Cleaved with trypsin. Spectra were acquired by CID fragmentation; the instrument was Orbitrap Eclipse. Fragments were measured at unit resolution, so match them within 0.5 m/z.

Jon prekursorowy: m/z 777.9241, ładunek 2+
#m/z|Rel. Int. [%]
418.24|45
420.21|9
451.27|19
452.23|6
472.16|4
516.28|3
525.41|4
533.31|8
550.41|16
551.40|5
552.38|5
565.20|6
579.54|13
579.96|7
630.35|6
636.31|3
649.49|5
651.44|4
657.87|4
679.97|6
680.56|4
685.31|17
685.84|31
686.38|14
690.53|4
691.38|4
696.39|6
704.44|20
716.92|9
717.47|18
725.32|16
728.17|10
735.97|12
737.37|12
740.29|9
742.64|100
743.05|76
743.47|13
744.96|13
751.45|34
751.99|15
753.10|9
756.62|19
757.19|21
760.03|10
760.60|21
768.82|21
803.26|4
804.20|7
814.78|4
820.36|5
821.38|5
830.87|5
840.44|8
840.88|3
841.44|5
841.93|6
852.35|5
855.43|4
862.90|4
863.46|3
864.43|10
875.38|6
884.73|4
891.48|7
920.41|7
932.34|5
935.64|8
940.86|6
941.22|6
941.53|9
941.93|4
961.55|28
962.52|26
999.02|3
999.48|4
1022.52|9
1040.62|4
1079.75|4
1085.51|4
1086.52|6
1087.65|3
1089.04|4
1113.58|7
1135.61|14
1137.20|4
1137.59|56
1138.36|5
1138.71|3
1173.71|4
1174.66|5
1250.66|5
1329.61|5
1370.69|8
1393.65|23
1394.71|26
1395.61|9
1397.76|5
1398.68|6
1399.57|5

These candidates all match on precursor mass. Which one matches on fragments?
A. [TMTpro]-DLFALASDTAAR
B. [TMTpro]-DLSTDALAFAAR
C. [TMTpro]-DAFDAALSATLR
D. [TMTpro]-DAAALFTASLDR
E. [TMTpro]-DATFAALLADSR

Answer: A
b and y ions matched: 13 for A, 5 for B, 3 for C, 2 for D and 3 for E.

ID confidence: very high, 99%
What each peak is: y4+ at 418.24, b1+ at 420.21, b3+ at 680.56, b4+ at 751.45, parent-H2O++ at 768.82, b5+ at 864.43, y9+ at 875.38, b6+ at 935.64, y10+ or b7+ at 1022.52, y11+ at 1135.61, b8+ at 1137.59